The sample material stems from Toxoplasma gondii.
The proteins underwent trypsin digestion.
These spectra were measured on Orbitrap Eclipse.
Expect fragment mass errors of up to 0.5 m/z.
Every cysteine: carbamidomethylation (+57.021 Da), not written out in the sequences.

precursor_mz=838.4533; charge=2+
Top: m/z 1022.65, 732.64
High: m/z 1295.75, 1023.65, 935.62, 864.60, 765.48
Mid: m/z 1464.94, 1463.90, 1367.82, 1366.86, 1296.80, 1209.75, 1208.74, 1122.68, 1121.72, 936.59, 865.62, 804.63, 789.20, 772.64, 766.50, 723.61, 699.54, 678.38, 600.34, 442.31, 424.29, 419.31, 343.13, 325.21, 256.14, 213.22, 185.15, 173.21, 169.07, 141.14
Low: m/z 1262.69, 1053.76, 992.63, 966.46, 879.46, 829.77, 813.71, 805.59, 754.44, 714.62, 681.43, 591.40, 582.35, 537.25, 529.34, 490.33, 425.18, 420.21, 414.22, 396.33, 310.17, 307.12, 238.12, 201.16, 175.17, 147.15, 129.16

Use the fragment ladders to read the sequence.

Precursor (2+) at m/z 838.4533: neutral mass 1674.892 Da.

y ladder (C-terminus first), start = water + proton (19.018):
y1 175.17: +156.15 = R
y3 419.31: +244.14 = tentatively D + E, or F + P, or L/I + M, or M(+15.99) + P, order unknown
y4 490.33: +71.02 = A
y5 591.40: +101.07 = T
y6 678.38: +86.98 = S
y7 765.48: +87.10 = S
y8 864.60: +99.12 = V
y9 935.62: +71.02 = A
y10 1022.65: +87.03 = S
y11 1121.72: +99.07 = V
y12 1208.74: +87.02 = S
y13 1295.75: +87.01 = S
y14 1366.86: +71.11 = A
y15 1463.90: +97.04 = P
Gap between the last y ion and the whole peptide (MH+): 212.00 = tentatively D + P, or L/I + V, order unknown

Combined: <212.00>PASSVSAVSSTA<244.14>R. These steps give only the mass of each gap.

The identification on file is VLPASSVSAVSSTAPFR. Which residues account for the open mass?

VL accounts for the 212.00 gap (calc. 212.152).
PF accounts for the 244.14 gap (calc. 244.121).
Peptide mass: 1674.894 Da (calculated).

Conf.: almost certain, 99%
Peak identities: 175.17 y1, 185.15 a2, 213.22 b2, 419.31 y3, 420.21 y3 13C, 490.33 y4, 591.40 y5, 678.38 y6, 723.61 y15-H2O^2 or b8-H2O, 732.64 y15^2, 765.48 y7, 766.50 y7 13C, 789.20 y16^2, 829.77 prec-H2O^2, 864.60 y8, 865.62 y8 13C, 935.62 y9, 936.59 y9 13C, 1022.65 y10, 1023.65 y10 13C, 1121.72 y11, 1122.68 y11 13C, 1208.74 y12, 1209.75 y12 13C, 1295.75 y13, 1296.80 y13 13C, 1366.86 y14, 1367.82 y14 13C, 1463.90 y15, 1464.94 y15 13C